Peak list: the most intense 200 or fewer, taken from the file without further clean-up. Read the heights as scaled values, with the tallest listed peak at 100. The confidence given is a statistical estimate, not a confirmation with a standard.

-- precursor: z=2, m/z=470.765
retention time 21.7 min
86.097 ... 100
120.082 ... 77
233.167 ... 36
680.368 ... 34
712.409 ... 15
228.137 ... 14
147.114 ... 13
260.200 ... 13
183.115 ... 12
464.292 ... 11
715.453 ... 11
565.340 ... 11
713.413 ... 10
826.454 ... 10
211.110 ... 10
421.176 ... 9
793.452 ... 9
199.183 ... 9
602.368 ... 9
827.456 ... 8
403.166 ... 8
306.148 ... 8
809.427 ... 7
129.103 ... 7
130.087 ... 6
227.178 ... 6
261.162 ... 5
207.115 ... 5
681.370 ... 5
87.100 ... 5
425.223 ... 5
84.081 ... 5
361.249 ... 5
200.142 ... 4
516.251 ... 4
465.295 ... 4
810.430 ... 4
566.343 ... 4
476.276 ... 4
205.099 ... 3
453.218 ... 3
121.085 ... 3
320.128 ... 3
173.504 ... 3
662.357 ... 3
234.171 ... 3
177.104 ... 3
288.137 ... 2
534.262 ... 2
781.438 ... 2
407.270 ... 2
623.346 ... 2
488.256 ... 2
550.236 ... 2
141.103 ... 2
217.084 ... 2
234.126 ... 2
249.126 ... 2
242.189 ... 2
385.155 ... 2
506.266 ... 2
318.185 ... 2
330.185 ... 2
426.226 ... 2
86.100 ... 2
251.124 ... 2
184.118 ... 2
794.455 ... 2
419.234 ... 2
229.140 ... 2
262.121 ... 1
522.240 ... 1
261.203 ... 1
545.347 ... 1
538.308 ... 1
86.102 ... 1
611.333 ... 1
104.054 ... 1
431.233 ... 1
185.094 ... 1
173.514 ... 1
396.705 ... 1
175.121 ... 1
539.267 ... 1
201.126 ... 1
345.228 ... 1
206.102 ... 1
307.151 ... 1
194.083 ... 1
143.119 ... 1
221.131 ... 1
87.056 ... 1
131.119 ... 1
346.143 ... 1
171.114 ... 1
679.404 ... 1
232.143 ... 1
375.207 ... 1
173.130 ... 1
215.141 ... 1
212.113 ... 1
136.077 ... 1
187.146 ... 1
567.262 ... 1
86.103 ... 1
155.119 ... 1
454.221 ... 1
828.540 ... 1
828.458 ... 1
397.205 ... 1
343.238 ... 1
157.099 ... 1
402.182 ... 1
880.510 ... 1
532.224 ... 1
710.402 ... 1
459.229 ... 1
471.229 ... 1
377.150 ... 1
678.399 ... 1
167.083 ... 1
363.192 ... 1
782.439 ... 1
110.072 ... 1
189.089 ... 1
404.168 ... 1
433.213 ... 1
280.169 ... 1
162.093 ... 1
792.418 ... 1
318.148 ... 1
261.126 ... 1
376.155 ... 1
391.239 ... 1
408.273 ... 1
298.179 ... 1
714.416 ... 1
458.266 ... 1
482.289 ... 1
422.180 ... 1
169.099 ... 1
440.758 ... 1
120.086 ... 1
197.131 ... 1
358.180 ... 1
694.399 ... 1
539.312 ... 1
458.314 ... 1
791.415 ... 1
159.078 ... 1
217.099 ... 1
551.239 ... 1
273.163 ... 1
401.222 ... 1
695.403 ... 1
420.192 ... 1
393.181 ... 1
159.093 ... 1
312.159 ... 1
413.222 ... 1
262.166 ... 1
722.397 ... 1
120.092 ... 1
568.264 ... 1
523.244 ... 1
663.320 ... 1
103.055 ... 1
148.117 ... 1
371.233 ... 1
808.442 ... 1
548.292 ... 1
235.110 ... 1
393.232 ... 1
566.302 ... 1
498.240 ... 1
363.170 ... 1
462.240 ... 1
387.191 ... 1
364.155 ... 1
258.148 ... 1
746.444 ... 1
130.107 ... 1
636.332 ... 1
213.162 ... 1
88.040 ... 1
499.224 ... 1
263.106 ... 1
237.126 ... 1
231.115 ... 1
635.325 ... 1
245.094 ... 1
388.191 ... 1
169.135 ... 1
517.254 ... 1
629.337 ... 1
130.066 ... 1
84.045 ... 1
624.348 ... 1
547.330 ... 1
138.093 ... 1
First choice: FLGFDTIK - confident
Elemental formula: C46H69N9O12
Matched intensity: 54%
Bond coverage: 7 of 7
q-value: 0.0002
From protein: Tricarboxylate transport protein (CTP1, P38152)
Location: 88-95
Neutral mass: 939.515 Da
Assignments: imm L/I 86.097, imm F 120.082, a2 233.167, y6 680.368, y1 147.114, y2 260.200, int GFDT 421.176, y7 793.452, y1-H2O 129.103, y1-NH3 130.087, b2 261.162, y6+i 681.370, imm K-NH3 84.081, y3 361.249, y4 476.276, int GF 205.099, imm F+i 121.085, int GFD 320.128, y6-H2O 662.357, a2+i 234.171, int GF-CO 177.104, y5 623.346, int DT 217.084, y2-H2O 242.189, b3 318.185, y7+i 794.455, y2+i 261.203, int GF+i 206.102, int LG-CO 143.119, int FDT-H2O 346.143, int LG 171.114, int TI 215.141, int TI-CO 187.146, y3-H2O 343.238, int DT-CO 189.089, int LGFD 433.213, y4-H2O 458.266, int GFDT+i 422.180, int TI-H2O 197.131, b2+i 262.166, b6-H2O 663.320, y1+i 148.117, int FD-CO 235.110, int FDT 364.155, y1-H2O+i 130.107, imm D 88.040, int FD 263.106, y5+i 624.348
Probable co-eluting peptide: LNFTGFIK, 2+, precursor 470.27. Ions: b2 228.137, b3 375.207, y3 407.270, y4 464.292, y5 565.340, y6 712.409, y7 826.454

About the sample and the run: Sample from Saccharomyces cerevisiae. Sample details: method: nano C18 LC, Orbitrap Fusion DDA, label-free. Cleaved with trypsin. The method of fragmentation was HCD.